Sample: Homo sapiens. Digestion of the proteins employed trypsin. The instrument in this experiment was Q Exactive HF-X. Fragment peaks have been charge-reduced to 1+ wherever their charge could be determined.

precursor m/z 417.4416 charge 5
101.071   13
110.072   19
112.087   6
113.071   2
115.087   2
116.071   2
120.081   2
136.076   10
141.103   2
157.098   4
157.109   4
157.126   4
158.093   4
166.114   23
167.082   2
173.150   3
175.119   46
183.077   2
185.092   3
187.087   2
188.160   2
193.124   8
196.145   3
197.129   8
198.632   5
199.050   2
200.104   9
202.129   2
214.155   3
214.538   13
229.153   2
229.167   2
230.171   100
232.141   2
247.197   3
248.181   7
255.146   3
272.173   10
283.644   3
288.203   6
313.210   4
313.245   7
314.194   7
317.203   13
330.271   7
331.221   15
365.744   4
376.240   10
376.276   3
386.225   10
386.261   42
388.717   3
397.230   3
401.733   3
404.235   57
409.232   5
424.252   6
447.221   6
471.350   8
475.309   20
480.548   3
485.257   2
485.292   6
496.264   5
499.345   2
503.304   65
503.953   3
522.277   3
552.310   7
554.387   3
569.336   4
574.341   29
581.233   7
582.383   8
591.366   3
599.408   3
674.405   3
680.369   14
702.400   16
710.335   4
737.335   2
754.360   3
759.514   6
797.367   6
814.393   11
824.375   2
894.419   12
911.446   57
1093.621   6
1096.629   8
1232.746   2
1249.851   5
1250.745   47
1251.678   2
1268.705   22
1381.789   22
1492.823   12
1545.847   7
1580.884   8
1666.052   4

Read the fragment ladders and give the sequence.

Precursor m/z 417.4416 at 5+ works out to 2082.172 Da neutral mass.

y series (read from the C-terminus; start 19.018, water plus a proton):
y1 175.119: +156.101 = R
y2 331.221: +156.102 = R
y? 814.393: +483.172 = a stretch that the mass alone does not identify
y? 911.446: +97.053 = P
y? 1268.705: +357.259 = K(+229.16)
y? 1381.789: +113.084 = L/I
y? 1580.884: +199.095 = perhaps A + Q (order unknown)
From the final y ion to the full peptide (MH+): 502.29 = perhaps C(+57.02) + L/I, after taking off the terminal +229.16 (order unknown)

b ladder, read from the N-terminal end, beginning with a proton (1.007):
b1 317.203: +316.196 = S with the terminal +229.16
b2 404.235: +87.032 = S
b3 503.304: +99.069 = V
b4 574.341: +71.037 = A
b5 702.400: +128.059 = Q

From these steps alone: [TMT6plex]-SSVAQLK[TMT6plex]P(483.172 Da)RR. Read L as L or I.

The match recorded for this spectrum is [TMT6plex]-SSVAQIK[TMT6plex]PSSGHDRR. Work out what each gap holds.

Gap 483.172 -> SSGHD (483.171)
Total: 2082.170 Da calculated, 2082.172 Da from the precursor.

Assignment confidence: 99%
Assignments: 101.071 is imm. Q | 110.072 is imm. H | 112.087 is imm. R-NH3 | 157.098 is int PS-CO | 157.109 is y1-H2O | 158.093 is y1-NH3 | 166.114 is y2²⁺ | 167.082 is int PS-H2O | 175.119 is y1 | 185.092 is int PS | 200.104 is int AQ | 230.171 is intact tag | 283.644 is y4-NH3²⁺ | 313.210 is y2-H2O | 314.194 is y2-NH3 | 317.203 is b1 | 331.221 is y2 | 376.240 is a2 | 386.225 is b2-H2O | 404.235 is b2 | 447.221 is y8-H2O²⁺ | 471.350 is int IK[TMT6plex] | 475.309 is a3 | 485.292 is b3-H2O | 503.304 is b3 | 503.953 is y11³⁺ | 574.341 is b4 | 581.233 is int PSSGHD | 599.408 is int QIK[TMT6plex] | 674.405 is a5 | 702.400 is b5 | 710.335 is y6-NH3 | 797.367 is y7-NH3 | 814.393 is y7 | 894.419 is y8-NH3 | 911.446 is y8 | 1251.678 is y9-NH3 | 1268.705 is y9 | 1381.789 is y10 | 1492.823 is y11-NH3 | 1580.884 is y12